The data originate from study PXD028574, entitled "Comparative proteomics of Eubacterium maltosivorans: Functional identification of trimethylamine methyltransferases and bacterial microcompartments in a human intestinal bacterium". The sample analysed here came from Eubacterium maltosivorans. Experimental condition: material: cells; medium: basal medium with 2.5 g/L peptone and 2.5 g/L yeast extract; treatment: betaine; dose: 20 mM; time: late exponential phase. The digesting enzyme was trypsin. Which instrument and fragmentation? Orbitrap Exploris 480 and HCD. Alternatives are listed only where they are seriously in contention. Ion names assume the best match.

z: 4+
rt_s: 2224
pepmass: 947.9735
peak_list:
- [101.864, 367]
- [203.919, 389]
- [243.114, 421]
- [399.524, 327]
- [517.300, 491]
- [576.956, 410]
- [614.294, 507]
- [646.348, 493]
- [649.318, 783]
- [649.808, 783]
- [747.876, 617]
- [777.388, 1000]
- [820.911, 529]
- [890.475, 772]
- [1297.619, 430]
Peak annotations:
- 517.300: y4
- 646.348: y5 +E
- 777.388: y6 +M
- 890.475: y7 +I
- 1297.619: b12
- 649.318: b12(2+)
- 820.911: b15(2+) +PVF
Putative peptide: HNEVAPAQHELAPVFSTSNLATDNNQLIMETLQR (0.60)